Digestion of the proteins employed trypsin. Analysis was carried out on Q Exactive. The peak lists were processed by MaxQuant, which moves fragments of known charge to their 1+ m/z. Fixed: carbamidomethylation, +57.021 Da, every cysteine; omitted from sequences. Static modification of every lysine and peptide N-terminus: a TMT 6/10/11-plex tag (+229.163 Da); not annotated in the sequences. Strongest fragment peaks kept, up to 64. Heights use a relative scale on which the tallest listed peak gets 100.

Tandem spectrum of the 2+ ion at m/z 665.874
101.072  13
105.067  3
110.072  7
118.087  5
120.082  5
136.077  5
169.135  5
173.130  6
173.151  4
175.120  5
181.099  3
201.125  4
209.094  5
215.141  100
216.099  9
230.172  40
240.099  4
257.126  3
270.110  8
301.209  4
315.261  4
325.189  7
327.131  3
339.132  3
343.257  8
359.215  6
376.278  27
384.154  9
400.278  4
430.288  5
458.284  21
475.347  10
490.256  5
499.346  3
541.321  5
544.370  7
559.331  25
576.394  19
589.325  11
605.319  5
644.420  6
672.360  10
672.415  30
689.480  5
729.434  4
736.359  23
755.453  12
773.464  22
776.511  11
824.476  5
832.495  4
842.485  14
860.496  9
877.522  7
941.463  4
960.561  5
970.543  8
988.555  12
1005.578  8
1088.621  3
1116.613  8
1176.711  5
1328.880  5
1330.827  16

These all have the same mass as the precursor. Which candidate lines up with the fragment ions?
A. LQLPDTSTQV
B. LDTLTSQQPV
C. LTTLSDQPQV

B, that is, LDTLTSQQPV.

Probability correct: 99%
Fragment annotation: imm Q 101.072 | y1 118.087 | y2 215.141 | int(SQ) 216.099 | tag ion 230.172 | int(QQ) 257.126 | a1 315.261 | y3-H2O 325.189 | b1 343.257 | a2 430.288 | b2 458.284 | b3-H2O 541.321 | b3 559.331 | a4 644.420 | b4 672.415 | b5-H2O 755.453 | b5 773.464 | b6-H2O 842.485 | b6 860.496 | a7 960.561 | b7-H2O 970.543 | b7 988.555 | a8 1088.621 | b8 1116.613